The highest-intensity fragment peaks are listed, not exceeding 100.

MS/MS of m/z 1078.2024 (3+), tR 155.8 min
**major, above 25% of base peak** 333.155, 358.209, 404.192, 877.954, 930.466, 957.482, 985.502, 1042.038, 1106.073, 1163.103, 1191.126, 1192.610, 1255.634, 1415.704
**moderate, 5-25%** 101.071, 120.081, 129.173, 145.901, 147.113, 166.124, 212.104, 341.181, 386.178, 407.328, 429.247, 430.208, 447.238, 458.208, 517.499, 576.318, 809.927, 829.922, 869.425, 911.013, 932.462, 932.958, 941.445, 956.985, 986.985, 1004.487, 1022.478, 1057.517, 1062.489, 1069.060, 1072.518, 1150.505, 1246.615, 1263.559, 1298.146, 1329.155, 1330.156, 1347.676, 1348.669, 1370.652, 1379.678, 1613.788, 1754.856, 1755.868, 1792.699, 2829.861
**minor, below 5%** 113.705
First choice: FGQAATM(+15.99)EGIGAIGGTPPAFNRAAPGAEFAPNK - 90%
Modifications: oxidation on M7 | Formula: C143H218N40O44S | Precursor error: +2.5 ppm | Bond coverage: 15 of 32 | Source protein: Non-POU domain-containing octamer-binding protein (NONO, Q15233) | Position in protein: 435-467 | Species: Homo sapiens | Stretches of unproven order: F1-Q3, T6-M7, G9-I10, G11-A12, G15-T16, P17-A24, P25-E28, P31-N32
Peak assignments: 101.071 imm. Q; 120.081 imm. F; 147.113 y1; 212.104 internal-PN; 333.155 b3; 341.181 y3-NH3; 358.209 y3; 386.178 b4-H2O; 404.192 b4; 429.247 y4; 430.208 internal-PAFN; 458.208 b5-NH3; 576.318 y5; 869.425 y17-NH3²⁺; 877.954 y17²⁺; 930.466 y9; 956.985 y19²⁺; 985.502 y20²⁺; 1022.478 b10; 1042.038 y21²⁺; 1069.060 y22-NH3²⁺; 1072.518 parent-NH3³⁺; 1106.073 y23²⁺; 1150.505 b12; 1191.126 y25²⁺; 1246.615 y26-H2O²⁺; 1255.634 y26²⁺; 1329.155 b28²⁺; 1379.678 y28²⁺

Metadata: The sample originates from Homo sapiens. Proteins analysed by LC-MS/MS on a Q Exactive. Sample details: method: Q Exactive, LC-MS/MS. Proteins were digested with trypsin. Peptide fragmentation: HCD.